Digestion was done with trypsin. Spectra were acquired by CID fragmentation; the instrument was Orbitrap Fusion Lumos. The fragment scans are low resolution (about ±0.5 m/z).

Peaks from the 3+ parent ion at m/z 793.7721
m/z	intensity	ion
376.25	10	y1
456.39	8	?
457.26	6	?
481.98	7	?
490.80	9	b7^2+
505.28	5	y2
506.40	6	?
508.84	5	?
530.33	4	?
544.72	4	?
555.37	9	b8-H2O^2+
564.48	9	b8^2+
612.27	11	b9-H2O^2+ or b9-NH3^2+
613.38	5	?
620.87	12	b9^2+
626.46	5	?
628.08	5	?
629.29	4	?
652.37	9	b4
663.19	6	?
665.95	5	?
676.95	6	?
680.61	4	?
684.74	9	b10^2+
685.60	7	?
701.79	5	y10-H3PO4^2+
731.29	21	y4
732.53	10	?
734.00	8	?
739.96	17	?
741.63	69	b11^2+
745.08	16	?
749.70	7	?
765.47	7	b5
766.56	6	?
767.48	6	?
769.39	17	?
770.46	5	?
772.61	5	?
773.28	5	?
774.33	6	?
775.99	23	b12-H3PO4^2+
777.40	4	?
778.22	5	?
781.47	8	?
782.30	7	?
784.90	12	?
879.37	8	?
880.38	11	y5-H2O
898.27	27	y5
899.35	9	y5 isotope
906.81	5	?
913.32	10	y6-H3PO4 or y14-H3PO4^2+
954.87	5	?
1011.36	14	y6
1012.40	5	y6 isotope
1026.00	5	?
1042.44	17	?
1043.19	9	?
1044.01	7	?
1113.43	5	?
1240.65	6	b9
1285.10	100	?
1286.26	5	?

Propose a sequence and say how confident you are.
[+229.1629]-LLPVINTM[+15.9949]LQLS[+79.9663]PEEK[+229.1629] 99%